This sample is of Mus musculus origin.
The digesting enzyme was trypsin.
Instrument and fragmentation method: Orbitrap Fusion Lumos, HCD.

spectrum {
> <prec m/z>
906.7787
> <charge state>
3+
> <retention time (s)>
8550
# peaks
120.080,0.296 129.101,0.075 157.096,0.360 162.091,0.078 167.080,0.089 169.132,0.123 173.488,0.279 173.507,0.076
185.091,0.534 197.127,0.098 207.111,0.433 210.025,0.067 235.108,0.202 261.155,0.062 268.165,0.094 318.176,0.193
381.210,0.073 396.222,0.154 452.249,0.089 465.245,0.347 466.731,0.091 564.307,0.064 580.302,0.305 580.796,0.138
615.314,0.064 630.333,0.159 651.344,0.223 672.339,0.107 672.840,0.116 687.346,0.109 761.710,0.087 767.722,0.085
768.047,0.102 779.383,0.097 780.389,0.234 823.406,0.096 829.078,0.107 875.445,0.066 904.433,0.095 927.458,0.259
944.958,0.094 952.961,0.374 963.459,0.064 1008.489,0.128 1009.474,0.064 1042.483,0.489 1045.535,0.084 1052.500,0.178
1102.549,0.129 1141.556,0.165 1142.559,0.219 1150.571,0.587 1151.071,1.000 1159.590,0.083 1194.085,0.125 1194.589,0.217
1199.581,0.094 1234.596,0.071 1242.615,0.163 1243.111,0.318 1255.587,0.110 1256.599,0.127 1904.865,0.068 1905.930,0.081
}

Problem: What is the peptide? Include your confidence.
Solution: FSPSPVAQPHSSAGLNVDFESVFGNK - secure

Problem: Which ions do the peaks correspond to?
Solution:
immonium F: 120.08
y1-H2O+: 129.10
internal SP-CO: 157.10
internal SP-H2O: 167.08
internal PV-CO: 169.13
internal SP: 185.09
internal PV: 197.13
a2+: 207.11
b2+: 235.11
y2+: 261.16
internal PVA: 268.17
y3+: 318.18
internal PSPV: 381.21
internal PVAQ: 396.22
internal PSPVA: 452.25
y4+: 465.25
y5+: 564.31
b6+: 615.31
internal PVAQPH: 630.33
y6+: 651.34
y7+: 780.39
y17++: 904.43
y8+: 927.46
y18++: 952.96
y19-NH3++: 1008.49
y9+: 1042.48
y20++: 1052.50
y10+: 1141.56
y10+ iso1: 1142.56
y22++: 1150.57
y22++ iso1: 1151.07
y23++: 1194.09
y23++ iso1: 1194.59
y24++: 1242.62
y24++ iso1: 1243.11
y11+: 1255.59
y11+ iso1: 1256.60

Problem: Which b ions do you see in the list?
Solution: b2 and b6.

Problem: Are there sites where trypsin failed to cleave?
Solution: Zero.